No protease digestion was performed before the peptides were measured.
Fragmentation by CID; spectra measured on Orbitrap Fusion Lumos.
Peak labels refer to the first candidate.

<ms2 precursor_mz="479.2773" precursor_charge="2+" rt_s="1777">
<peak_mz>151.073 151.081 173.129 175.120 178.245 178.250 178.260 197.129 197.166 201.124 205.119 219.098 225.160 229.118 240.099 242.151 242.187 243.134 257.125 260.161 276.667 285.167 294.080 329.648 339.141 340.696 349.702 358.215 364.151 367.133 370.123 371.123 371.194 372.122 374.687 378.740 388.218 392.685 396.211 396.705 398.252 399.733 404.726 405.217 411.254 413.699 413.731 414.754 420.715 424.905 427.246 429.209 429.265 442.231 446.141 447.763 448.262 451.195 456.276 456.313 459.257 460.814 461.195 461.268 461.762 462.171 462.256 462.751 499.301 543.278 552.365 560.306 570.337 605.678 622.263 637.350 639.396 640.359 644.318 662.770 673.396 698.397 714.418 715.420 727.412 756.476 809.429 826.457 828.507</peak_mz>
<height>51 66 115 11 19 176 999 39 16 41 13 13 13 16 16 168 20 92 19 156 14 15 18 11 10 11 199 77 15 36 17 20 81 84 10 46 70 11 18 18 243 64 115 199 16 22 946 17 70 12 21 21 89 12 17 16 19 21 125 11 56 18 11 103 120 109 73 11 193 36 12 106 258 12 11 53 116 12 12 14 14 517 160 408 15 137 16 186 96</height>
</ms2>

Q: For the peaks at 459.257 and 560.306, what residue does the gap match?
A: The separation is 101.049, consistent with threonine (T) at residue mass 101.048.

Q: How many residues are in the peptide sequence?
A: A total of 8 residues.

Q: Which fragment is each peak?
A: 260.161 = y2, 388.218 = y3, 459.257 = y4, 560.306 = y5, 673.396 = y6, 285.167 = b2, 398.252 = b3, 499.301 = b4, 570.337 = b5, 698.397 = b6, 349.702 = b6^2+, 826.457 = b7, 413.731 = b7^2+, 242.151 = y2-H2O, 243.134 = y2-NH3, 371.194 = y3-NH3, 442.231 = y4-NH3, 543.278 = y5-NH3, 276.667 = b5-H2O^2+, 340.696 = b6-H2O^2+, 809.429 = b7-NH3, 404.726 = b7-H2O^2+, 405.217 = b7-NH3^2+, 257.125 = internal-QQ, 429.209 = internal-TAQQ

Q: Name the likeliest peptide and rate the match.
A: RQITAQQI (prob. 0.99)

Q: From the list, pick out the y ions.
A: y2, y3, y4, y5 and y6.

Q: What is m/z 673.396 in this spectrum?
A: The peak at m/z 673.396 belongs to y6, i.e. the last 6 residues (ITAQQI), charge 1+.

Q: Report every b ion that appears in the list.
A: b2, b3, b4, b5, b6 and b7.